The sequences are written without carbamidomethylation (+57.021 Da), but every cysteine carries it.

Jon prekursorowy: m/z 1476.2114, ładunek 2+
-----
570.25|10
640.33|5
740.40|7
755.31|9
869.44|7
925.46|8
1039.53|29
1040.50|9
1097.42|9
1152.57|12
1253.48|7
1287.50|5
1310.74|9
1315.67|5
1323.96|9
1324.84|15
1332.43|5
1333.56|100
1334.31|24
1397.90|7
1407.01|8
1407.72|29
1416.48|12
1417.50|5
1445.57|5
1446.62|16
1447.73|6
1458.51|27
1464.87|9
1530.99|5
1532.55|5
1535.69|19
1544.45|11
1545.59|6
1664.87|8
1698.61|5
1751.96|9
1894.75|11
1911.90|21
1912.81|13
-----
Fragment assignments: 1333.56 -> y27 2+; 1407.72 -> y15; 1039.53 -> y11; 1911.90 -> y20; 1535.69 -> y17; 1324.84 -> y27-H2O 2+; 1416.48 -> b13; 1152.57 -> y12; 1894.75 -> b19-H2O; 570.25 -> y6; 1751.96 -> y19; 1310.74 -> y14; 1464.87 -> y16; 1040.50 -> b10; 1664.87 -> y18; 925.46 -> b9; 869.44 -> y9; 740.40 -> y8; 1698.61 -> b17; 1417.50 -> b13 isotope; 1287.50 -> b12
Candidates, best first:
1. VGEPGILCVDCSEAGPGTLGLEAVSDSGAK[+6.0201] | firm, 99%
Molecular formula: C116[13C]6H201N33O47S2; Error: +3.0 ppm; Matched intensity: 65%; Protein match: Filamin-B (Flnb, Q80X90); Protein positions: 1148-1177; Protein's organism: Mus musculus; Precursor neutral mass: 2950.408 Da

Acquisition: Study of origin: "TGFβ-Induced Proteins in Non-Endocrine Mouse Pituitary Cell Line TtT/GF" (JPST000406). organism=Mus musculus. The study asks which proteins are induced by TGFβ in the mouse pituitary cell line TtT/GF, which has folliculostellate and pericyte-like properties. SILAC was used: vehicle-treated cells in light medium were mixed with heavy-labelled cells treated with TGFβ or with the TGFβ receptor I inhibitor SB431542, in three experiments, with fractionated samples measured twice. Cleavage enzyme: trypsin. Instrument used: LTQ Orbitrap. Expect fragment mass errors of up to 0.5 m/z.